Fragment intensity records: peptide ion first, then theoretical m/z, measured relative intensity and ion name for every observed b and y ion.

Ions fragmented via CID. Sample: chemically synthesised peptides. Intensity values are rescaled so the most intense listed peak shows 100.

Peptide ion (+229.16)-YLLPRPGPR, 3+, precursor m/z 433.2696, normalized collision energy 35
136.589  2 = y2++
175.119  9 = y1
213.627  9 = y4++
272.172  4 = y2
329.193  7 = y3
340.204  14 = y6++
393.234  28 = b1
396.746  41 = y7++
426.246  100 = y4
436.781  4 = b5++
453.288  14 = y8++
485.308  6 = b6++
506.318  94 = b2
513.819  30 = b7++
562.345  39 = b8++
582.347  6 = y5
619.402  85 = b3
679.400  7 = y6
716.454  4 = b4

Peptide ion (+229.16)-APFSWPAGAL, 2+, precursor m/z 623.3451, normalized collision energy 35
260.160  2 = y3
301.207  2 = b1
428.250  90 = y5
545.328  10 = b3
614.330  37 = y6
632.361  6 = b4
701.362  4 = y7
818.440  100 = b5
945.483  4 = y9
986.530  6 = b7
1043.551  4 = b8

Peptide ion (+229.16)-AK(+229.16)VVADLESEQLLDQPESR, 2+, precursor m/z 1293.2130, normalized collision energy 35
488.246  5 = y4
616.305  48 = y5
658.465  7 = b2
731.332  5 = y6
750.937  2 = b10++
757.534  11 = b3
814.967  4 = b11++
844.416  3 = y7
856.602  12 = b4
871.509  2 = b12++
927.639  8 = b5
957.500  4 = y8
985.564  3 = b14++
1042.666  62 = b6
1049.593  2 = b15++
1085.559  8 = y9
1143.113  6 = y18++
1155.750  6 = b7
1162.641  3 = b17++
1206.157  3 = b18++
1214.601  17 = y10
1301.633  11 = y11
1371.825  3 = b9
1430.676  6 = y12
1500.867  10 = b10
1543.760  58 = y13
1628.926  7 = b11
1658.787  10 = y14
1729.824  12 = y15
1742.010  8 = b12
1828.892  9 = y16
1855.094  9 = b13
1927.961  7 = y17
1970.121  100 = b14

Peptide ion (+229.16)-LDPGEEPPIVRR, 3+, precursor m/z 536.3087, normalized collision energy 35
175.119  3 = y1
320.716  9 = y5++
343.254  3 = b1
369.243  56 = y6++
433.764  10 = y7++
458.281  100 = b2
575.322  76 = y10++
612.355  2 = b4
640.425  4 = y5
716.904  5 = b11++
737.478  5 = y6
741.398  7 = b5
870.441  22 = b6

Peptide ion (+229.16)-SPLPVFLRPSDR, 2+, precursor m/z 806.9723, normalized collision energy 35
317.202  4 = b1
377.178  1 = y3
474.231  4 = y4
527.339  4 = b3
543.806  1 = y9++
570.361  2 = b8++
648.875  6 = y11++
719.916  100 = b11++
723.460  2 = b5
743.416  2 = y6
870.529  1 = b6
983.613  2 = b7
1086.605  1 = y9
1139.714  7 = b8
1236.767  2 = b9
1296.742  2 = y11
1438.826  39 = b11

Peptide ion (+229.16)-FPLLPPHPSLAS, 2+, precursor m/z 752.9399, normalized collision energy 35
377.203  9 = y4
474.256  14 = y5
516.316  15 = b7++
564.842  3 = b8++
587.375  6 = b3
608.358  9 = b9++
611.315  3 = y6
664.900  17 = b10++
700.460  100 = b4
708.367  3 = y7
797.512  3 = b5
805.420  31 = y8
918.504  1 = y9
1031.588  32 = y10
1128.641  10 = y11

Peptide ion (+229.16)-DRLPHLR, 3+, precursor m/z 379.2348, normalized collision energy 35
175.119  36 = y1
213.135  6 = y3++
251.153  65 = b2++
261.661  20 = y4++
288.203  18 = y2
307.695  9 = b3++
318.203  4 = y5++
345.197  31 = b1
356.221  3 = b4++
396.254  51 = y6++
425.262  100 = y3
481.293  76 = b6++
501.298  1 = b2
522.315  45 = y4
635.399  12 = y5
848.494  3 = b5

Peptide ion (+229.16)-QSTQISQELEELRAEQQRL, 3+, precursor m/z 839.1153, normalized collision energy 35
337.185  18 = y5++
445.261  18 = b2
450.754  27 = y7++
507.296  45 = y8++
544.320  36 = y4
571.817  36 = y9++
636.339  27 = y10++
673.363  18 = y5
674.367  9 = b4
692.881  73 = y11++
744.400  45 = y6
757.402  27 = y12++
787.451  18 = b5
821.431  45 = y13++
874.483  36 = b6
886.473  36 = b13++
986.513  100 = b15++
1002.542  18 = b7
1013.585  9 = y8
1050.542  36 = b16++
1114.571  18 = b17++
1131.584  27 = b8
1502.754  18 = b11